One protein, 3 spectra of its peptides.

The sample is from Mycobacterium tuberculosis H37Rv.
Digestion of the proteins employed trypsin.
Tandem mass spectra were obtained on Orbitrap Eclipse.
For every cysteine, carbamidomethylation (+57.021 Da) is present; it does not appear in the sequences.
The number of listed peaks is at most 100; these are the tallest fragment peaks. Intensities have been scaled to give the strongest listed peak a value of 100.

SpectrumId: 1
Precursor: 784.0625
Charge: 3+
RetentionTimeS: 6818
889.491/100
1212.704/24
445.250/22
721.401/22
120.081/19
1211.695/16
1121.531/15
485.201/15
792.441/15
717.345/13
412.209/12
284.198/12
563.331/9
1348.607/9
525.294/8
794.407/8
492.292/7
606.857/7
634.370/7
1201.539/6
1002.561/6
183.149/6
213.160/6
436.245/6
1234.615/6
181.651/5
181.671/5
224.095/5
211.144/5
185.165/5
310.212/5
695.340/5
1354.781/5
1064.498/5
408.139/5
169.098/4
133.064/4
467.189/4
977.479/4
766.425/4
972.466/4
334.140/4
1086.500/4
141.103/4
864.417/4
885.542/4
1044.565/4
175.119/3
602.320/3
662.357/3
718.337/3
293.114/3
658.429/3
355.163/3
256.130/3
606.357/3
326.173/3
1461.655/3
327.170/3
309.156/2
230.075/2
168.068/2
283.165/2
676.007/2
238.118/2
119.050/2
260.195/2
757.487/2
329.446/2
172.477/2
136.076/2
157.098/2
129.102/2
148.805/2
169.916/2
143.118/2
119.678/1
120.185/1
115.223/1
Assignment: GGDPSAPIVYEDFLPASAAGIFR
ID confidence: near certain, 99%
Interpreted peaks: 120.081 [imm(F)], 136.076 [imm(Y)], 141.103 [int AP-CO], 169.098 [int AP], 175.119 [y1], 183.149 [int PI-CO], 185.165 [int IV-CO], 211.144 [int PI], 213.160 [int IV], 230.075 [b3], 238.118 [int PSA-H2O], 256.130 [int PSA], 293.114 [int YE], 310.212 [int PIV], 327.170 [int PASA], 408.139 [int YED], 436.245 [y9-H2O^2+], 445.250 [y9^2+], 467.189 [b6-H2O], 485.201 [b6], 492.292 [y4], 563.331 [y5], 602.320 [int PIVYE], 634.370 [y6], 695.340 [b8], 717.345 [int PIVYED], 721.401 [y7], 792.441 [y8], 794.407 [b9], 889.491 [y9], 1002.561 [y10], 1086.500 [b11], 1201.539 [b12], 1348.607 [b13]
Probably mixed in: DAFLGSFLYEYSR, 2+, precursor 784.38. Ions: 334.140 [b3], 977.479 [y7], 1121.531 [y9], 1234.615 [y10]

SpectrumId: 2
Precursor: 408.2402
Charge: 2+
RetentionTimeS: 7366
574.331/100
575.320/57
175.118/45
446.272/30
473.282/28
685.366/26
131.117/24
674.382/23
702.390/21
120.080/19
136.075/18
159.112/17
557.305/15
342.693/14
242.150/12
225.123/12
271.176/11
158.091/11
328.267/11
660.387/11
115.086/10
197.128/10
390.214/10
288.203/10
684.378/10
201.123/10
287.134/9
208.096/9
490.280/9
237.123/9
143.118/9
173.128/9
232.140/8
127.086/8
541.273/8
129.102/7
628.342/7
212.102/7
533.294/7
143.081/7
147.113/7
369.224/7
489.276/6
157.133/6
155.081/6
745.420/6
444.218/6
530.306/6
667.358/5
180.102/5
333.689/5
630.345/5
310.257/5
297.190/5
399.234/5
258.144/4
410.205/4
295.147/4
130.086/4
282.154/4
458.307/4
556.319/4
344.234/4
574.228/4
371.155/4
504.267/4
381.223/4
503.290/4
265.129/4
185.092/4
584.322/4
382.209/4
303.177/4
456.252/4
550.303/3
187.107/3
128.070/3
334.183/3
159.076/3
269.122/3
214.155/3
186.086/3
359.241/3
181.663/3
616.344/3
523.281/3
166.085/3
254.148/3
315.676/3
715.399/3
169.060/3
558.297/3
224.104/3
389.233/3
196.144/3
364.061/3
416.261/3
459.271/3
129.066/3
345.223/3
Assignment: LQTGQLR
ID confidence: near certain, 99%
Interpreted peaks: 158.091 [y1-NH3], 175.118 [y1], 214.155 [a2], 225.123 [b2-NH3], 242.150 [b2], 269.122 [int QTG-H2O], 271.176 [y2-NH3], 287.134 [int QTG], 288.203 [y2], 342.693 [y6-H2O^2+], 382.209 [b4-H2O], 399.234 [parent-H2O^2+], 416.261 [y3], 456.252 [y4-NH3], 473.282 [y4], 556.319 [y5-H2O], 557.305 [y5-NH3], 574.331 [y5], 684.378 [y6-H2O], 685.366 [y6-NH3], 702.390 [y6]
Probably mixed in: AAVESAIR, 2+, precursor 408.73. Ions: 143.081 [b2], 359.241 [y3], 446.272 [y4], 674.382 [y6], 745.420 [y7]

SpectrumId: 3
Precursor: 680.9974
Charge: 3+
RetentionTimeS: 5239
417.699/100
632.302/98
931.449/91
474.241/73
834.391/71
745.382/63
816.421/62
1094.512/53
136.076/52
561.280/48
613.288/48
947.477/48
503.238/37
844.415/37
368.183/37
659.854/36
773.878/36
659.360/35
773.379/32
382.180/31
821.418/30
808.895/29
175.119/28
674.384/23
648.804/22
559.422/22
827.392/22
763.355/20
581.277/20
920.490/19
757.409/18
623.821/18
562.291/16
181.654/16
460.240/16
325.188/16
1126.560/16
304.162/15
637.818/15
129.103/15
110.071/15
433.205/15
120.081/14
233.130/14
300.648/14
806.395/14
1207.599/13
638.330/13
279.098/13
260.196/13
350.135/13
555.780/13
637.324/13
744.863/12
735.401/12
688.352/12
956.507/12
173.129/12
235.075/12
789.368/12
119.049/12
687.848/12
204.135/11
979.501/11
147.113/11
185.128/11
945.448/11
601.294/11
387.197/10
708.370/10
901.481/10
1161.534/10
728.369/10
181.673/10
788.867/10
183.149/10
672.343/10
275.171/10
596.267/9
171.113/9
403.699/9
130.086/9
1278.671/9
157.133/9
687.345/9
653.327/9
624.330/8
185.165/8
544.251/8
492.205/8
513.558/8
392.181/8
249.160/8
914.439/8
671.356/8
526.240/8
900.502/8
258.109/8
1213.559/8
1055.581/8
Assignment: HIHDPYALYDALAQEER
ID confidence: near certain, 99%
Interpreted peaks: 110.071 [imm(H)], 136.076 [imm(Y)], 157.133 [int AL-CO], 175.119 [y1], 185.128 [int AL], 258.109 [int QE], 279.098 [int YD], 300.648 [b5^2+], 304.162 [y2], 350.135 [int YDA], 382.180 [b6^2+], 392.181 [int LYD], 417.699 [b7^2+], 433.205 [y3], 474.241 [b8^2+], 503.238 [b4], 613.288 [b10^2+], 632.302 [y5], 648.804 [b11^2+], 745.382 [y6], 763.355 [b6], 806.395 [a7], 816.421 [y7], 827.392 [y14^2+], 834.391 [b7], 931.449 [y8], 947.477 [b8], 1094.512 [y9], 1207.599 [y10]

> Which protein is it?
2-oxoadipate dioxygenase/decarboxylase (Rv3292, P9WL01).

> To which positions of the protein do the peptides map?
LQTGQLR (7-13), GGDPSAPIVYEDFLPASAAGIFR (346-368), HIHDPYALYDALAQEER (398-414).

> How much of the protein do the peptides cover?
Coverage: 47 of 415 residues, 11%.